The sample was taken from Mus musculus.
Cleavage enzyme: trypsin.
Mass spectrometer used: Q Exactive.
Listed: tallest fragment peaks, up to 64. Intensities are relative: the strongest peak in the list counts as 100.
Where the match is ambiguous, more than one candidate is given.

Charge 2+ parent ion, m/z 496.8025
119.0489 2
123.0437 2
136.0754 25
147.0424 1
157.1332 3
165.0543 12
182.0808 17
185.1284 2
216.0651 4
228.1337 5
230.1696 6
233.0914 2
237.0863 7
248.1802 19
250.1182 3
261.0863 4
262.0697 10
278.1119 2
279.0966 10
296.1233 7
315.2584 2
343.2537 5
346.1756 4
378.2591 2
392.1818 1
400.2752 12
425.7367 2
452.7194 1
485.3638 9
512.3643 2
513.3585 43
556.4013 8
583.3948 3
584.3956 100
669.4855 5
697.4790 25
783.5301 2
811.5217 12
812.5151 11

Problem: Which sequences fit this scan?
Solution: (tmt)-LGLALNY
P(correct): 99%

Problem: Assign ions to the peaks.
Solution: 182.0808 [y1 +Y]; 296.1233 [y2 +N]; 343.2537 [b1 +(tmt)-L]; 400.2752 [b2 +G]; 513.3585 [b3 +L]; 584.3956 [b4 +A]; 697.4790 [b5 +L]; 811.5217 [b6 +N]; 278.1119 [y2-H2O]; 279.0966 [y2-NH3]; 392.1818 [y3-NH3]; 315.2584 [a1]; 485.3638 [a3]; 556.4013 [a4]; 669.4855 [a5]; 783.5301 [a6]; 157.1332 [int. LA-CO]; 185.1284 [int. LA]; 228.1337 [int. LN]; 136.0754 [imm(Y)]; 230.1696 [tag ion]

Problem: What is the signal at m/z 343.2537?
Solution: Peak at m/z 343.2537, assigned b1: the first residue (L), charge 1+.

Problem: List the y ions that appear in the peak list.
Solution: y1 and y2.

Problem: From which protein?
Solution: 14-3-3 protein gamma (Ywhag, P61982), residues 173 to 179.